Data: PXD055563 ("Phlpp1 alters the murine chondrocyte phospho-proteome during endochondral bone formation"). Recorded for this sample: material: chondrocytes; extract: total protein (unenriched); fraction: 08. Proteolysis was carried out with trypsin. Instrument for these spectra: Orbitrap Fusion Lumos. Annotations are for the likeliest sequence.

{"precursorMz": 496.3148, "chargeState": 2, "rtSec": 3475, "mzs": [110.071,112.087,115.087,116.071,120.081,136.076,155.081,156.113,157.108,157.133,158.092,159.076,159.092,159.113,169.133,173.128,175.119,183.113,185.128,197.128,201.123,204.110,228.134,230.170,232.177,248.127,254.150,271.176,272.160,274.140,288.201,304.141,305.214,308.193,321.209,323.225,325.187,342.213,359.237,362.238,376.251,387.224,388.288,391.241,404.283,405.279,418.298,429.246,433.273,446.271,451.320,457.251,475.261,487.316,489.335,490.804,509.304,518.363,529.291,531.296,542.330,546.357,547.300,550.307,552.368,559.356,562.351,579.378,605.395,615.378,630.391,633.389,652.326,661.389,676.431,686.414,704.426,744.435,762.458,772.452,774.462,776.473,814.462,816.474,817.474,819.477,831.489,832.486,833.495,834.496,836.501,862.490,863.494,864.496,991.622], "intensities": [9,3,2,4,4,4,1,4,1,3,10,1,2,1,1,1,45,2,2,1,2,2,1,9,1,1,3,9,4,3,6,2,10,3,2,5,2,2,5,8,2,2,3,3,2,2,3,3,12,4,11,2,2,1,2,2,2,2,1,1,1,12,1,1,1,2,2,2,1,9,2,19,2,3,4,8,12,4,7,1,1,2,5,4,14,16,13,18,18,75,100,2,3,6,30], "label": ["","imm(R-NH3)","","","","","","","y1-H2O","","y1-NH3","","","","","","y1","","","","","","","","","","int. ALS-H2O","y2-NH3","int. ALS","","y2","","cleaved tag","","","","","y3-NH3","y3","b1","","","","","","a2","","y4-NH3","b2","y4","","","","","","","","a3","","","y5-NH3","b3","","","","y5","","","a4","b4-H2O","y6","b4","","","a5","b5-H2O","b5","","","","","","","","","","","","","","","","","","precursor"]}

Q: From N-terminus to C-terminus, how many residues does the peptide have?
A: The peptide has 7 residues.

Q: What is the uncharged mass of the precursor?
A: Computed: 990.615 Da. Method: (m/z − 1.00728) × 2.

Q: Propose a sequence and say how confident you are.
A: [+304.2071]-GALSALR (prob. 99%)

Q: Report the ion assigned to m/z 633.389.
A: The annotation at m/z 633.389 is b4, which stands for the first 4 residues (GALS), charge 1+.

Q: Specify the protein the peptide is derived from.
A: Hepatocyte growth factor-regulated tyrosine kinase substrate (Hgs, Q99LI8), residues 480 to 486.

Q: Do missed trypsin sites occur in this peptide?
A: No missed cleavages.